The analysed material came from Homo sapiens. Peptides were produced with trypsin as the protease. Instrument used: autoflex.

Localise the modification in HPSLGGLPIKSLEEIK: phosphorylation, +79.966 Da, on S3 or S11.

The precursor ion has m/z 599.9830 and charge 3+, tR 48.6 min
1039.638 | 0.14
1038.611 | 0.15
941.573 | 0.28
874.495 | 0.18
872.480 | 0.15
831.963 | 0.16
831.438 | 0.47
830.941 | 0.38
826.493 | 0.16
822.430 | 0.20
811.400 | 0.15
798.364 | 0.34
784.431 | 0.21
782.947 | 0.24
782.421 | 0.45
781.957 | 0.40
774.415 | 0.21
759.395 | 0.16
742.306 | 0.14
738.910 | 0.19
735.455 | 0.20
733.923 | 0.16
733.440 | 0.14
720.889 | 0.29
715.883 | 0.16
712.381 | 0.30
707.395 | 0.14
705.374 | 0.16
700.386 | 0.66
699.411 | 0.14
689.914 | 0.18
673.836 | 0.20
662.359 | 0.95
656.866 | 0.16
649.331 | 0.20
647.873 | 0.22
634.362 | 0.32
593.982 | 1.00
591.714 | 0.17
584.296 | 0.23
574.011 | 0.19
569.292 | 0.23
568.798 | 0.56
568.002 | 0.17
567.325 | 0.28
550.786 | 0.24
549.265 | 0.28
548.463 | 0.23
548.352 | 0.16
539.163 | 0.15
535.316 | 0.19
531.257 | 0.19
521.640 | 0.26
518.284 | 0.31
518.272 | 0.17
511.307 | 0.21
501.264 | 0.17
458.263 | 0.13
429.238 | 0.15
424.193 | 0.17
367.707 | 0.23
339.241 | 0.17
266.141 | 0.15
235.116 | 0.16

HPSLGGLPIKS[Phospho]LEEIK, modified at S11. The ion evidence from y9++ at 568.798, b7 at 662.359 and y6 at 798.364 matches a modified S11 and not a modification on S3.

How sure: almost certain
Peak labels:
b2	235.116
b6-H2O++	266.141
int. PIK	339.241
y4-NH3	501.264
y4	518.284
b6-H2O	531.257
b11-H3PO4++	535.316
p-H3PO4+++	567.325
y9++	568.798
b11++	584.296
p-H2O+++	593.982
a7	634.362
b7	662.359
y13-H3PO4++	689.914
y6-H3PO4	700.386
b13++	705.374
b14-H3PO4++	720.889
y14-H3PO4++	733.440
y13++	738.910
y15-H3PO4++	781.957
y14++	782.421
y6	798.364
y15-NH3++	822.430
y15++	830.941
y15++ 13C	831.438
y8-H3PO4	941.573
y9-H3PO4	1038.611